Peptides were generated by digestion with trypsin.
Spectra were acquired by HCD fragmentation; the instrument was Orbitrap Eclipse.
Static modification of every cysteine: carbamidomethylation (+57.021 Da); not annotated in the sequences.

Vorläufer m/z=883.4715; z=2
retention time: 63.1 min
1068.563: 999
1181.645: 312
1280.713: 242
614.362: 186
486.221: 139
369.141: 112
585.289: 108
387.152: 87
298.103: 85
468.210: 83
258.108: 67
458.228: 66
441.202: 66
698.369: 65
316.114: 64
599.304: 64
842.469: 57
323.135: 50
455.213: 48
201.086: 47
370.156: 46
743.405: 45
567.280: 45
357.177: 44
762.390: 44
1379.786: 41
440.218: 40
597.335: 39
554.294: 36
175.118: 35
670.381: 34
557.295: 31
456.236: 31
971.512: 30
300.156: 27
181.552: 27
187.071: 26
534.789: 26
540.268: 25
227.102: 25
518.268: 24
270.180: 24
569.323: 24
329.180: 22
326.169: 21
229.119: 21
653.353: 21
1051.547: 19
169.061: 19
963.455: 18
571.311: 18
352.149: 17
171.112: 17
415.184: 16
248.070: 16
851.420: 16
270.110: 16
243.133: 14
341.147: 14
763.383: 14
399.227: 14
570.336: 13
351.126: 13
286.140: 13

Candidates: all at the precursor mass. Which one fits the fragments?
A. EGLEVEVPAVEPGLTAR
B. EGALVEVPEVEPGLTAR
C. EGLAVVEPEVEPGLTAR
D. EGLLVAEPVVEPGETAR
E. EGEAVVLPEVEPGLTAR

Candidate E.

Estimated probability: 99%
Fragment matches: 169.061 [b2-H2O] | 171.112 [internal AV] | 175.118 [y1] | 187.071 [b2] | 201.086 [internal EA] | 227.102 [internal PE] | 229.119 [internal EV] | 258.108 [internal GEA] | 270.180 [internal AVV] | 298.103 [b3-H2O] | 300.156 [internal EAV] | 316.114 [b3] | 326.169 [internal PEV] | 357.177 [internal GEAV] | 369.141 [b4-H2O] | 387.152 [b4] | 455.213 [internal PEVE] | 468.210 [b5-H2O] | 486.221 [b5] | 534.789 [y10 2+] | 557.295 [a6] | 567.280 [b6-H2O] | 585.289 [b6] | 597.335 [y6-NH3] | 614.362 [y6] | 698.369 [b7] | 743.405 [y7] | 842.469 [y8] | 971.512 [y9] | 1051.547 [y10-NH3] | 1068.563 [y10] | 1181.645 [y11] | 1280.713 [y12] | 1379.786 [y13]